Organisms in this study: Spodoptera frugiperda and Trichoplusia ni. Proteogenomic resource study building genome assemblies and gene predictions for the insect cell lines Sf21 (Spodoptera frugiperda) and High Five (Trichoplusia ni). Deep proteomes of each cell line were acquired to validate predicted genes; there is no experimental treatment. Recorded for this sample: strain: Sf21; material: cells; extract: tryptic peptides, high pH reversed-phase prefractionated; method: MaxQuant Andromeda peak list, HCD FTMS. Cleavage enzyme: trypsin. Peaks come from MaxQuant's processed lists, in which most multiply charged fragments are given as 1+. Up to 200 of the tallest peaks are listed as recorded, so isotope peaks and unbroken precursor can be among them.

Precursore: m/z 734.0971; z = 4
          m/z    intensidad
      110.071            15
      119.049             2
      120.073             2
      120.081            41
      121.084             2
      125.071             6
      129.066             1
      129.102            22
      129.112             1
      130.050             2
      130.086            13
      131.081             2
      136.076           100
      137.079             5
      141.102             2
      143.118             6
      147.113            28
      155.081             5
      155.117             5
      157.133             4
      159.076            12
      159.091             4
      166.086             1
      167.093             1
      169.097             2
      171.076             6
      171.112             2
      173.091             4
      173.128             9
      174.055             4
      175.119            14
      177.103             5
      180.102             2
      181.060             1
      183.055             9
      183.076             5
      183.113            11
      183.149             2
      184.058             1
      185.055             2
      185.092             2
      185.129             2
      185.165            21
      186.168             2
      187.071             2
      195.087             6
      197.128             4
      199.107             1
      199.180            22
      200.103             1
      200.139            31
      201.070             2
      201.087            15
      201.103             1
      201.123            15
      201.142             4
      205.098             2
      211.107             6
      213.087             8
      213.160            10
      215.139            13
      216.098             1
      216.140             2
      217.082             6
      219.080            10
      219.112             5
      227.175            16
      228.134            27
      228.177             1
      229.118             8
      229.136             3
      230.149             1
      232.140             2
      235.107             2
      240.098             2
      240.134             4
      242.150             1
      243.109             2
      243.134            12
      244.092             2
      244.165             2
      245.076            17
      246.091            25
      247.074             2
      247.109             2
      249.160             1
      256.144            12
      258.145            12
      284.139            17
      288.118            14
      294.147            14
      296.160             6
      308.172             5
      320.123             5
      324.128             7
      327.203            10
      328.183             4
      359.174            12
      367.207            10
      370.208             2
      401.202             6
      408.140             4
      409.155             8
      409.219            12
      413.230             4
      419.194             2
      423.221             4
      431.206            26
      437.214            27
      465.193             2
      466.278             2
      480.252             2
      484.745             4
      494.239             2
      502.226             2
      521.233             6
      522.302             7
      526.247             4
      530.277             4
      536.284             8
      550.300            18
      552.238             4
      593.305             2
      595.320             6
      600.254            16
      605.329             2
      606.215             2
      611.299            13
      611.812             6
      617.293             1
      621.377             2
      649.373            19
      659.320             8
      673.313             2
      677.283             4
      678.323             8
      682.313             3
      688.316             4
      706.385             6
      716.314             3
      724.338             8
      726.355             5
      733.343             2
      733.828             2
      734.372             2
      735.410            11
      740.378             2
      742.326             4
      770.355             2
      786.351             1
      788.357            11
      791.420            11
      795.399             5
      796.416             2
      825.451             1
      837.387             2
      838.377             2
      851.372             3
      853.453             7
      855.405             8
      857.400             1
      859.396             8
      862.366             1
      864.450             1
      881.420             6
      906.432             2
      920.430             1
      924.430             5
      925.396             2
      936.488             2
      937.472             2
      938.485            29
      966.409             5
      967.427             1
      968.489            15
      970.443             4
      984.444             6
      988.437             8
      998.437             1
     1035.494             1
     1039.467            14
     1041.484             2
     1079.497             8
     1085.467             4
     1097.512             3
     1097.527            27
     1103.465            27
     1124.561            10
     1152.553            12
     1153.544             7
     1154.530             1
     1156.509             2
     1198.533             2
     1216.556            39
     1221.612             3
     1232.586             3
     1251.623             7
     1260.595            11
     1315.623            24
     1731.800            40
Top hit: IEGHIVGFDEYMNIVLDEAEEVHM[Oxidation]K
Conf.: 99%
Molecular formula: C129H197N31O43S2 | Mass error: -1.0 ppm | Intensity explained: 61% | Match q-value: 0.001 | Observed mass: 2932.359 Da
Interpreted peaks: 110.071: immonium H, 120.081: immonium F, 121.084: immonium F iso1, 129.102: y1-H2O, 130.086: y1-NH3, 136.076: immonium Y, 137.079: immonium Y iso1, 147.113: y1, 159.076: EG-CO internal, 167.093: GH-CO internal, 173.091: EA-CO internal, 177.103: GF-CO internal, 183.076: EA-H2O internal, 185.165: IV-CO internal, 186.168: IV-CO internal iso1, 187.071: EG internal, 195.087: GH internal, 200.139: NI-CO internal, 201.087: EA internal, 201.123: LD-CO internal, 205.098: GF internal, 213.160: IV internal, 215.139: a2, 216.140: a2 iso1, 217.082: DE-CO internal, 219.112: b4++, 228.134: NI internal, 229.118: LD internal, 229.136: NI internal iso1, 230.149: y2-CH4SO, 243.134: b2, 245.076: DE internal, 246.091: MN internal, 294.147: y2, 308.172: GHI internal, 320.123: GFD internal, 324.128: EGH internal, 327.203: NIV internal, 359.174: MNI internal, 367.207: y3-CH4SO, 408.140: DEY internal, 409.155: YMN internal, 409.219: a4, 419.194: VGFD internal, 431.206: y3, 437.214: b4, 466.278: y4-CH4SO, 484.745: b9++, 522.302: a5, 530.277: y4, 550.300: b5, 552.238: y9++, 595.320: y5-CH4SO, 649.373: b6, 659.320: y5, 706.385: b7, 770.355: y6-H2O, 788.357: y6, 795.399: y7-CH4SO, 837.387: y14++, 853.453: b8, 859.396: y7, 968.489: b9, 970.443: y8-H2O, 988.437: y8, 1039.467: y9-CH4SO, 1079.497: b10-H2O, 1085.467: y9-H2O, 1097.527: b10, 1103.465: y9, 1152.553: y10-CH4SO, 1198.533: y10-H2O, 1216.556: y10, 1251.623: y11-CH4SO, 1260.595: b11, 1315.623: y11